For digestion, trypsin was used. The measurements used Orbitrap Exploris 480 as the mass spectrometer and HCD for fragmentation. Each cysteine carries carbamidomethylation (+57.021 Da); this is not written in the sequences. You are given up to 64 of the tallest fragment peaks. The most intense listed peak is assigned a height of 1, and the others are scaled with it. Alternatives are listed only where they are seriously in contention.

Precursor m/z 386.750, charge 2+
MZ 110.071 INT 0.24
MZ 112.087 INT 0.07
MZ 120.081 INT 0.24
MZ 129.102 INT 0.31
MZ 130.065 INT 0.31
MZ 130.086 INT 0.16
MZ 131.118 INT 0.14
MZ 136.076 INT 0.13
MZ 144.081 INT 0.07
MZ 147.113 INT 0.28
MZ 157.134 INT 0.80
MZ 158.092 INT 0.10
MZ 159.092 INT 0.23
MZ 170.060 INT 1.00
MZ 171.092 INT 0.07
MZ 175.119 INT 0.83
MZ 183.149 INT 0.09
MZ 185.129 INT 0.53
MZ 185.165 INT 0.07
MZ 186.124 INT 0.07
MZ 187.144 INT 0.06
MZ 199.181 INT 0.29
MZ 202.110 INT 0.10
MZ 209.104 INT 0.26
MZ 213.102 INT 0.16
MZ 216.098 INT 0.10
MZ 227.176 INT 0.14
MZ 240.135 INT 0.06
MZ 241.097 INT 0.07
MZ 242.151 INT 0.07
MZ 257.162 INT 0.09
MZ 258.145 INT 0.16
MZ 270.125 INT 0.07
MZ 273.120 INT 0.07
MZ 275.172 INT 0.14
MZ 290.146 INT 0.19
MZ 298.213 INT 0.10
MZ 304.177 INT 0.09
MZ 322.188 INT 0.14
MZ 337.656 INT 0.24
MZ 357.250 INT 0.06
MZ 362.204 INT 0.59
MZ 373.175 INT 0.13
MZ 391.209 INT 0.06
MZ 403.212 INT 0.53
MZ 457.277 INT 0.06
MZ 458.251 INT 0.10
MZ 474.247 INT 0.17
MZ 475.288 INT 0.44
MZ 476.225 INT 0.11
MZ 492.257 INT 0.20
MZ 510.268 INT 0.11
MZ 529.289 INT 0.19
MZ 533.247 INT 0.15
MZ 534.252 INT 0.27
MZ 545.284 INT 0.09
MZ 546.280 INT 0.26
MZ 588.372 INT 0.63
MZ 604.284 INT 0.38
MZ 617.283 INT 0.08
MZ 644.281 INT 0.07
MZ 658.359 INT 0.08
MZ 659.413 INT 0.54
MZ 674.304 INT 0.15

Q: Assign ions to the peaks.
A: 147.11 is y1 | 275.17 is y2 | 362.20 is y3 | 475.29 is y4 | 588.37 is y5 | 659.41 is y6 | 185.13 is b2 | 298.21 is b3 | 129.10 is y1-H2O | 130.09 is y1-NH3 | 257.16 is y2-H2O | 258.15 is y2-NH3 | 457.28 is y4-H2O | 157.13 is a2

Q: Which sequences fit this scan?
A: LALLSQK
Confidence in the match: 0.99
Close rivals: nothing close

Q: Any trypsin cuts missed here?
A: None were missed.